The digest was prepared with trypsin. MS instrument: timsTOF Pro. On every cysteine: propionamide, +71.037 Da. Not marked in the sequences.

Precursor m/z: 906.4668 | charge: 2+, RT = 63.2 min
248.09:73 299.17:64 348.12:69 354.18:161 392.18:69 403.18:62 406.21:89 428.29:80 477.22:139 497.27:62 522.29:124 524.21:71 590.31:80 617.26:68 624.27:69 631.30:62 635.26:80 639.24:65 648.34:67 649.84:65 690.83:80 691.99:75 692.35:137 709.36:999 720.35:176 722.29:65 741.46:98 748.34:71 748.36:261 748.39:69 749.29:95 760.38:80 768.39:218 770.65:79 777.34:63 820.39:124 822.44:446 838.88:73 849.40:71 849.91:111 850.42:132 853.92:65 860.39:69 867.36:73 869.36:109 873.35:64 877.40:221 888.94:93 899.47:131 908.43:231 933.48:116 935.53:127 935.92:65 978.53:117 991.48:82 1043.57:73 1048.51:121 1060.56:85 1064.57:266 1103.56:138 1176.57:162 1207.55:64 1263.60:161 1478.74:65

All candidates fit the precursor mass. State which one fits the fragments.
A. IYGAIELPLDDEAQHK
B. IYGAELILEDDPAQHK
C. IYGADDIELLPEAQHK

IYGADDIELLPEAQHK (C).

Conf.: confident
Labelled peaks: 709.36 y6; 822.44 y7; 935.53 y8; 1064.57 y9; 1478.74 y13; 768.39 y14(2+); 849.91 y15(2+); 635.26 b6; 748.36 b7; 877.40 b8; 1103.56 b10; 692.35 y6-NH3; 617.26 b6-H2O; 720.35 a7; 849.40 a8; 850.42 y15(2+) isotope